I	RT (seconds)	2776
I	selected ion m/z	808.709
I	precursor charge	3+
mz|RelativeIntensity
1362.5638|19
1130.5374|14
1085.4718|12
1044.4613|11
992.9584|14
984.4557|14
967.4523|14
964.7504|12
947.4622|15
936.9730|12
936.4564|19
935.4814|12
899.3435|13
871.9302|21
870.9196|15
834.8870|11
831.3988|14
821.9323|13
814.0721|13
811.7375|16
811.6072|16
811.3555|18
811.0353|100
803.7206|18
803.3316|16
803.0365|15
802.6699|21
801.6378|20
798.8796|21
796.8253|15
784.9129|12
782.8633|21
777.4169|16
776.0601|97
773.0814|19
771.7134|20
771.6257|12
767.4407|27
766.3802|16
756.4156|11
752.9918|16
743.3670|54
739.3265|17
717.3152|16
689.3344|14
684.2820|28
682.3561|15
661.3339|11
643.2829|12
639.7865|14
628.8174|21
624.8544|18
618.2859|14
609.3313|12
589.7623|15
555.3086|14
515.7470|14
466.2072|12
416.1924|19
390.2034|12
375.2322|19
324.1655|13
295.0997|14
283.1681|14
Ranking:
- VPNEEDPSLDRPFIS[Phospho]EGTTLK (0.40)
- VPNEEDPS[Phospho]LDRPFISEGTTLK (0.10)
Peak identities, taking the likeliest candidate:
618.29  b11-NH3²⁺
684.28  b6
776.06  precursor-H3PO4³⁺
803.04  precursor-NH3³⁺
821.93  y15-H3PO4²⁺
870.92  y15²⁺
984.46  y17-NH3²⁺
992.96  y17²⁺

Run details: The sample material stems from Homo sapiens. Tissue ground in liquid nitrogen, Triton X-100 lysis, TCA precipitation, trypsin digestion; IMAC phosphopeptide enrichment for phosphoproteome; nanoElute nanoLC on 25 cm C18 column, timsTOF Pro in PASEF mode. Cleavage enzyme: trypsin.